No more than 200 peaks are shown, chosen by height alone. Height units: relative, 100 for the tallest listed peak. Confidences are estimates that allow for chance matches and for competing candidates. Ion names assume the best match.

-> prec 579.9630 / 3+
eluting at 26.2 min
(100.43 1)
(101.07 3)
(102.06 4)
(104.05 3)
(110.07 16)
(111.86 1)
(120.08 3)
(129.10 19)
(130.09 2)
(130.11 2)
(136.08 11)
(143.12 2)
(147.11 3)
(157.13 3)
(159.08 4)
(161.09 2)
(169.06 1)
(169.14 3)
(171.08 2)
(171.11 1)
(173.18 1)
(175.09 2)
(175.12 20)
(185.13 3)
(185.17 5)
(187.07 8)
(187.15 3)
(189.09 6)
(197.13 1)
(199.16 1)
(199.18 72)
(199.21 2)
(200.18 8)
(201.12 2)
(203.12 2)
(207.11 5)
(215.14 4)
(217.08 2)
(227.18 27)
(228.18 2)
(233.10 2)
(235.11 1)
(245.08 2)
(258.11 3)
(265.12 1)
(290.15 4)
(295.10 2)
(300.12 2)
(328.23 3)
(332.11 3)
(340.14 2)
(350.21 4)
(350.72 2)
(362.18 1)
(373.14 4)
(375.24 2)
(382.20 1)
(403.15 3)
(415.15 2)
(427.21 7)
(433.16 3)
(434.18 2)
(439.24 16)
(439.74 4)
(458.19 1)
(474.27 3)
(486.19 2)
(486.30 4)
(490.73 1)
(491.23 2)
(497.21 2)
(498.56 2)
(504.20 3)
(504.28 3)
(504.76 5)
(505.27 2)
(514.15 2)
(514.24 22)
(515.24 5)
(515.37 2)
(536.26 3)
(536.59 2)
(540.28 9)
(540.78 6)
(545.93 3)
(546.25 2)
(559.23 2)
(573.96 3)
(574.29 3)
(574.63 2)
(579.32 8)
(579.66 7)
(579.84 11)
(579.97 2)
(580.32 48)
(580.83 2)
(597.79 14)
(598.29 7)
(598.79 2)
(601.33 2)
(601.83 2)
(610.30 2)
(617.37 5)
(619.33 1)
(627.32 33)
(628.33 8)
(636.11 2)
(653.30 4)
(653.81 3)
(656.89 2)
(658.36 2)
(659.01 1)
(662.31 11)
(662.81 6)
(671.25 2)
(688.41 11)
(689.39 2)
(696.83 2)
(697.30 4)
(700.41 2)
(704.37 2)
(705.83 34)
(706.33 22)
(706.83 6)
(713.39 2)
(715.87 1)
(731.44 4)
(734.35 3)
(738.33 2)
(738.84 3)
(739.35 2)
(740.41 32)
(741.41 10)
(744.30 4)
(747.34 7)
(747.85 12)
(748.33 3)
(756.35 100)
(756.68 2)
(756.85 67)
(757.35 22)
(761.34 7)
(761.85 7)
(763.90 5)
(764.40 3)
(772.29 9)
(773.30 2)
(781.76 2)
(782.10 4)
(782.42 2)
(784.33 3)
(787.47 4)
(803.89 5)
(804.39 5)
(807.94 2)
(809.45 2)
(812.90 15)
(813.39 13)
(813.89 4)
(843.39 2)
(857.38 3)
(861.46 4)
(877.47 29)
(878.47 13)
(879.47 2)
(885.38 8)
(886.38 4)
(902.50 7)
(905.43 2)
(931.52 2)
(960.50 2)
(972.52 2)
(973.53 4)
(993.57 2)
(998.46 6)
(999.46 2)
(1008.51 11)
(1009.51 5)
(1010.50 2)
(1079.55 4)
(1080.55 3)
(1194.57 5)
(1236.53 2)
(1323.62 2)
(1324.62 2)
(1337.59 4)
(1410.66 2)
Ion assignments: 756.35: y13 2+; 199.18: a2; 756.85: y13 2+ iso1; 705.83: y12 2+; 627.32: y5; 740.41: y6; 877.47: y7; 227.18: b2; 514.24: y4; 706.33: y12 2+ iso1; 757.35: y13 2+ iso2; 175.12: y1; 439.24: y7 2+; 110.07: imm(H); 812.90: y14 2+; 597.79: y10 2+; 813.39: y14 2+ iso1; 878.47: y7 iso1; 747.85: y13-NH3 2+; 662.31: y11 2+; 1008.51: y8; 741.41: y6 iso1; 540.28: y9 2+; 628.33: y5 iso1; 200.18: a2 iso1; 187.07: DA internal; 747.34: y13-H2O 2+; 427.21: y3; 189.09: TS internal; 662.81: y11 2+ iso1; 540.78: y9 2+ iso1; 998.46: b9; 706.83: y12 2+ iso2; 803.89: y14-H2O 2+; 1194.57: y10; 1009.51: y8 iso1; 515.24: y4 iso1; 804.39: y14-H2O 2+ iso1; 504.76: y8 2+; 1079.55: y9; 215.14: LT internal; 439.74: y7 2+ iso1; 102.06: imm(E); 290.15: y2; 653.30: y11-H2O 2+; 159.08: DA-CO internal; 813.89: y14 2+ iso2; 328.23: b3; 573.96: precursor-H2O 3+; 433.16: TSED internal; 332.11: SED internal; 187.15: LT-CO internal; 104.05: imm(M); 574.29: precursor-H2O 3+ iso1; 403.15: SEDA internal; 217.08: SE internal; 999.46: b9 iso1; 228.18: b2 iso1; 171.08: TS-H2O internal; 161.09: TS-CO internal; 1323.62: y11; 574.63: precursor-H2O 3+ iso2; 843.39: b8-H2O; 201.12: LS internal; 610.30: y5-NH3; 696.83: y12-H2O 2+; 497.21: y4-NH3; 197.13: LT-H2O internal; 490.73: b9-H2O 2+
Proposed peptide: LLTSEDAMHLLSHDR (almost certain, 99%)
Monoisotopic mass: 1736.8516 Da; Mass error: +9.0 ppm; Bond coverage: 14 of 14; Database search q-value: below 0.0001; Source protein: Protein-arginine kinase (mcsB, A0A8S0WEE4); Residues: 302-316; Organism: Acididesulfobacillus acetoxydans; Order not shown by the fragments: none

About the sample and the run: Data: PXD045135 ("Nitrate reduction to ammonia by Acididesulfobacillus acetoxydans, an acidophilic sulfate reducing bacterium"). Origin (species): Acididesulfobacillus acetoxydans. Acididesulfobacillus acetoxydans, an acidophilic sulfate reducer, was grown with nitrate or sulfate as electron acceptor to find enzymes of dissimilatory nitrate reduction to ammonium. Comparative proteomics of four biological replicates per condition was performed. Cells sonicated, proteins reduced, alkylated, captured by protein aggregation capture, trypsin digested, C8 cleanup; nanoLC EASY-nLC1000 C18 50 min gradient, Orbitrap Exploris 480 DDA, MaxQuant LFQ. Experimental condition: strain: DSM 29876; material: cells; medium: anoxic basal medium with glycerol and yeast extract; time: mid-exponential phase; treatment: nitrate as electron acceptor (20 mM nitrate). The peptides come from proteins digested with trypsin. How were the spectra acquired? On Orbitrap Exploris 480, using HCD.